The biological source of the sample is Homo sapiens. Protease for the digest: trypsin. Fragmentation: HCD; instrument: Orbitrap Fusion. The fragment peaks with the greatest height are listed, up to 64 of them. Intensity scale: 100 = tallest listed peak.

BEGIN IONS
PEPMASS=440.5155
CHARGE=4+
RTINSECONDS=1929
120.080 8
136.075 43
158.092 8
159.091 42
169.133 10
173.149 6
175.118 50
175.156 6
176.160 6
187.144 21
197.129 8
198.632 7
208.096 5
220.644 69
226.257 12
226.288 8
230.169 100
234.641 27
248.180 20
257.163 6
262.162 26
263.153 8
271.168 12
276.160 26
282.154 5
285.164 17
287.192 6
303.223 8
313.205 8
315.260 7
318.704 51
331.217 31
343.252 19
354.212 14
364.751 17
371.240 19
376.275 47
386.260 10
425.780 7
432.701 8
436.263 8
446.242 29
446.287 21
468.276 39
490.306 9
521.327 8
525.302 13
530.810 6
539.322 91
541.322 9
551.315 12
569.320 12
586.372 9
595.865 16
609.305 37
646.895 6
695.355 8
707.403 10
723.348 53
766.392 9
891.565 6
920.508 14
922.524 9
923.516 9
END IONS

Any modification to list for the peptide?
Yes, it is modified: a TMT 6/10/11-plex tag on the N-terminus and a TMT 6/10/11-plex tag on K7.

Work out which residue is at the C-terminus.
R, that is, arginine.

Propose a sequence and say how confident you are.
[TMT6plex]-THTIWYK[TMT6plex]PVR
Posterior probability: 99%

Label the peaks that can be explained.
136.075 -> imm(Y) | 158.092 -> y1-NH3 | 159.091 -> imm(W) | 169.133 -> int. PV-CO | 175.118 -> y1 | 197.129 -> int. PV | 230.169 -> cleaved tag | 234.641 -> b2^2 | 257.163 -> y2-NH3 | 276.160 -> b3-H2O^2 | 285.164 -> b3^2 | 303.223 -> a1 | 331.217 -> b1 | 354.212 -> y3-NH3 | 364.751 -> y4^2 | 371.240 -> y3 | 436.263 -> precursor-NH3^4 | 446.287 -> y5^2 | 468.276 -> b2 | 521.327 -> int. YK[TMT6plex] | 530.810 -> y6-NH3^2 | 539.322 -> y6^2 | 541.322 -> a3 | 551.315 -> b3-H2O | 569.320 -> b3 | 595.865 -> y7^2 | 707.403 -> int. WYK[TMT6plex] | 891.565 -> y5